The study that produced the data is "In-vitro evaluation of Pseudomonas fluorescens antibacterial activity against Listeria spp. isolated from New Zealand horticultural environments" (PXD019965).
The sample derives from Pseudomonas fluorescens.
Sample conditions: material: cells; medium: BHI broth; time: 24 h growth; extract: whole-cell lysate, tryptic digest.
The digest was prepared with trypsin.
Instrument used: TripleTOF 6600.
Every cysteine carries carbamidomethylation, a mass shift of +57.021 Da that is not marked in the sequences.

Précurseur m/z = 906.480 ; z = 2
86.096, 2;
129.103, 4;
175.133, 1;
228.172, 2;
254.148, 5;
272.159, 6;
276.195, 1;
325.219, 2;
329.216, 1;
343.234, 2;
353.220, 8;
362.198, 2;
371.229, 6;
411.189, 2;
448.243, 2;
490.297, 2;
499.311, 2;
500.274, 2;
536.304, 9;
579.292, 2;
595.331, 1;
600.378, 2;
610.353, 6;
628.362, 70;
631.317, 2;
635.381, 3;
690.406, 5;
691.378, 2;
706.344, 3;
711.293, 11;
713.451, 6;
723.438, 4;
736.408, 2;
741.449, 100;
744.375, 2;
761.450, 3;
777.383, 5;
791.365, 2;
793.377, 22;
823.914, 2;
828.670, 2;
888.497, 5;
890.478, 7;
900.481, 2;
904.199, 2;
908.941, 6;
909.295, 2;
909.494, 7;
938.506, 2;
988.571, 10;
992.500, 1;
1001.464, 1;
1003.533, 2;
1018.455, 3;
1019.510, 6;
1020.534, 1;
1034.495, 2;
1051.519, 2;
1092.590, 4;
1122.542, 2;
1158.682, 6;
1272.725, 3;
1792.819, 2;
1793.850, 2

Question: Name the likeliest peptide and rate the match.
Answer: (-17.03)-QLADENGINLASIKGTGK, probability 0.99

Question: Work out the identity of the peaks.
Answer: immonium L/I 86.10, y1-H2O 129.10, int LAS-H2O 254.15, int LAS 272.16, int SIK 329.22, y4 362.20, b4 411.19, y5 490.30, y7 690.41, b7 711.29, y8 761.45, y10 988.57, b11 1122.54, y12 1158.68, y13 1272.73